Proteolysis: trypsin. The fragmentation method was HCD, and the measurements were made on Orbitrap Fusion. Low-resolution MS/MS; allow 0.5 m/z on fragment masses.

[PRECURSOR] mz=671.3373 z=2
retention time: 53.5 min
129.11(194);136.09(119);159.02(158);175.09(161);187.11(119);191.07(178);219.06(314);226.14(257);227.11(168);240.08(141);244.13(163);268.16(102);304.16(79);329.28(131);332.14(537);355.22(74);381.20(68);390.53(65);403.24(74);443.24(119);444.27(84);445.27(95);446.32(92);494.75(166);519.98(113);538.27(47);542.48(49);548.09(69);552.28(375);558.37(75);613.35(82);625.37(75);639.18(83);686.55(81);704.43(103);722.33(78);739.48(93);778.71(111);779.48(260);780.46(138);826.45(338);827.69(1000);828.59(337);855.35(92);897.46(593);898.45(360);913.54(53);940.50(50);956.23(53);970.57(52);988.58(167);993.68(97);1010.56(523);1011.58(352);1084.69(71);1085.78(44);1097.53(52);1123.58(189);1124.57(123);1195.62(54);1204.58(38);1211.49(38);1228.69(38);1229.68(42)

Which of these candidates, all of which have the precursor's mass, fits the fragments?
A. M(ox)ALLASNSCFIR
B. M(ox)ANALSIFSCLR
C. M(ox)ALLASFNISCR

A (M(ox)ALLASNSCFIR). b and y ions matched to peaks: 11 for A, 4 for B and 9 for C.

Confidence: 99%
Fragment ions: 175.09 is y1; 191.07 is a2; 219.06 is b2; 304.16 is a3; 332.14 is b3; 445.27 is b4; 538.27 is y4; 625.37 is y5; 722.33 is y6-NH3; 739.48 is y6; 826.45 is y7; 897.46 is y8; 898.45 is y8 iso1; 1010.56 is y9; 1011.58 is y9 iso1; 1123.58 is y10; 1124.57 is y10 iso1